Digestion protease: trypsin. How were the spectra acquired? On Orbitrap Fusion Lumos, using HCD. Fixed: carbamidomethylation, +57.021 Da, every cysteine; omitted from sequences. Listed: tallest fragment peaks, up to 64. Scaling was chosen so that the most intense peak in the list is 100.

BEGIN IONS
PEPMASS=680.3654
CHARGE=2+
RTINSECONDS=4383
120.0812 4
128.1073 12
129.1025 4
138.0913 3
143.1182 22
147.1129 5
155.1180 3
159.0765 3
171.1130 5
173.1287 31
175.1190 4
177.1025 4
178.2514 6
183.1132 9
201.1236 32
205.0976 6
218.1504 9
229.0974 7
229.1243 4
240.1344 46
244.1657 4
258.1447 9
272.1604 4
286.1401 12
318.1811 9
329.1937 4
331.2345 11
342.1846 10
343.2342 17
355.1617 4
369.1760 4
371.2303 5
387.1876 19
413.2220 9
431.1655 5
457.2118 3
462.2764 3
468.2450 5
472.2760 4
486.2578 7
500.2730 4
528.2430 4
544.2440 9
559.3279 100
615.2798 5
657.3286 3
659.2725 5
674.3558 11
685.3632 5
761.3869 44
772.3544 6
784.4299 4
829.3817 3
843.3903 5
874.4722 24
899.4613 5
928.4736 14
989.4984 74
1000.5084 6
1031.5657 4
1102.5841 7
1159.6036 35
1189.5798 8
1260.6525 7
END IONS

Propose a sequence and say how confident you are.
VTGIDISDPMLAK
Confidence: near certain, 99%
Next best: none found

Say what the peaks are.
129.1025 = y1-H2O, 143.1182 = int. GI-CO, 147.1129 = y1, 159.0765 = int. TG, 171.1130 = int. GI, 173.1287 = a2, 183.1132 = b2-H2O, 201.1236 = b2, 218.1504 = y2, 240.1344 = b3-H2O, 258.1447 = b3, 272.1604 = int. TGI, 286.1401 = int. GID, 331.2345 = y3, 342.1846 = int. PML, 343.2342 = a4, 371.2303 = b4, 387.1876 = int. TGID, 413.2220 = int. PMLA, 457.2118 = int. DPML, 462.2764 = y4, 468.2450 = b5-H2O, 486.2578 = b5, 559.3279 = y5, 657.3286 = y6-NH3, 674.3558 = y6, 761.3869 = y7, 874.4722 = y8, 989.4984 = y9, 1102.5841 = y10, 1159.6036 = y11, 1260.6525 = y12